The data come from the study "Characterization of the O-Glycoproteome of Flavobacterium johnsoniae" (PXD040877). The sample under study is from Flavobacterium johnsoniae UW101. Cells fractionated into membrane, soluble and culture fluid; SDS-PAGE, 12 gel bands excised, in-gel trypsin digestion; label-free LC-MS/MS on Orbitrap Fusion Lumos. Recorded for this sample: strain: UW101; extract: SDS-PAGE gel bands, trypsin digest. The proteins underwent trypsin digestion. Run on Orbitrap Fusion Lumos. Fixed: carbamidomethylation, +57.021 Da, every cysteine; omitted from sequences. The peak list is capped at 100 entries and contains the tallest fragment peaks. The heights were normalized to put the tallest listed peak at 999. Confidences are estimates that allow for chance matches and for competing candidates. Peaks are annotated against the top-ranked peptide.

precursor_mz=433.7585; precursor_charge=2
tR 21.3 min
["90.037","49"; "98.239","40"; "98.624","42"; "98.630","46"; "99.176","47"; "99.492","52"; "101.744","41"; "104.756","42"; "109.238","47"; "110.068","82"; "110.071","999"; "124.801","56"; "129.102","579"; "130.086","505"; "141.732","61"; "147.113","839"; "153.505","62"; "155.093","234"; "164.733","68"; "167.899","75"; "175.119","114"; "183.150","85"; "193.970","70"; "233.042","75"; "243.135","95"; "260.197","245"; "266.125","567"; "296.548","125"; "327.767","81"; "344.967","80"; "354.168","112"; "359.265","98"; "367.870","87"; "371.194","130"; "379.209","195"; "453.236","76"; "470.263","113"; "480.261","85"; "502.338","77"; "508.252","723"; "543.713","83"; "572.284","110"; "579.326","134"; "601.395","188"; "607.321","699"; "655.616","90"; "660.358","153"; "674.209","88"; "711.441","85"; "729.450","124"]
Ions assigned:
immonium H	110.071
y1-H2O	129.102
y1-NH3	130.086
y1	147.113
int. LE	243.135
y2	260.197
b2	266.125
y3	359.265
int. QLE	371.194
b3	379.209
int. QLEV	470.263
b4	508.252
a5	579.326
y5	601.395
b5	607.321
y6-H2O	711.441
y6	729.450
Best candidate: HQLEVIK
Chance of being right: 99%
Alternatives: none
Chemical formula: C39H67N11O11; Precursor mass error: +0.3 ppm; Explained intensity: 71%; Cleavages seen: 6 of 6; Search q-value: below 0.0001; Protein's organism: Flavobacterium johnsoniae; Precursor neutral mass: 865.502 Da